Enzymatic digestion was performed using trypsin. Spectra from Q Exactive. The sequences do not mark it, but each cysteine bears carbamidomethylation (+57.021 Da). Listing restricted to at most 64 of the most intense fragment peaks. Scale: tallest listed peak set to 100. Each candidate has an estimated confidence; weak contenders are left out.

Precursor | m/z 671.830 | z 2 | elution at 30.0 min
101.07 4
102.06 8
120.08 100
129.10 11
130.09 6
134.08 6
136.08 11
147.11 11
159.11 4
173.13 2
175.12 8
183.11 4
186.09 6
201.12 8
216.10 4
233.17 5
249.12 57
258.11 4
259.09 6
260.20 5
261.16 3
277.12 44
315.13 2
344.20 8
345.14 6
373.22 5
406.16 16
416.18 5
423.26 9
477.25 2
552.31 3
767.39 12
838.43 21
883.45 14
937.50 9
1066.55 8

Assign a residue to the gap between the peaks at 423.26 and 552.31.
With a residue mass of 129.04, glutamate (E) matches the gap of 129.05.

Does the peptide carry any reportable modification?
No, there is none to report.

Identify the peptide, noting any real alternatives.
FEEVASQEYLK - 99%

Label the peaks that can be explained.
imm Q	101.07
imm E	102.06
imm F	120.08
y1-H2O	129.10
y1-NH3	130.09
imm Y	136.08
y1	147.11
internal SQ	216.10
a2	249.12
internal QE	258.11
internal EE	259.09
y2	260.20
b2	277.12
internal SQE	345.14
b3	406.16
internal ASQE	416.18
y3	423.26
y4	552.31
y6	767.39
y7	838.43
y8	937.50
y9	1066.55